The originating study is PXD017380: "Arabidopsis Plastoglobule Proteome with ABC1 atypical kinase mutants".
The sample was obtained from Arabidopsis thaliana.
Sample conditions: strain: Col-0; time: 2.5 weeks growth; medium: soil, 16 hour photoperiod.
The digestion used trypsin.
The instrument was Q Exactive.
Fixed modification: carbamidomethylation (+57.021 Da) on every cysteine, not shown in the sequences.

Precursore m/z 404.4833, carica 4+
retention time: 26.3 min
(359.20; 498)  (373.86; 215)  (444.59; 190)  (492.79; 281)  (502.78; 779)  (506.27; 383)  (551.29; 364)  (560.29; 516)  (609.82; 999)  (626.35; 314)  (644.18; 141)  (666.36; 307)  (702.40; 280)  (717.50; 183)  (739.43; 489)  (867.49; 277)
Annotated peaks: [(626.35, "y5"), (739.43, "y6 +L"), (867.49, "y7 +Q"), (502.78, "y8++ +H"), (560.29, "y9++ +D"), (373.86, "y9+++"), (609.82, "y10++ +V"), (666.36, "y11++ +L"), (444.59, "y11+++"), (551.29, "y9-H2O++")]
Sequence: GLLLVDHQLAHDKR
Conf.: 99%
Elemental formula: C71H119N23O20; Monoisotopic mass: 1613.9002 Da; Bonds covered: 7 of 13; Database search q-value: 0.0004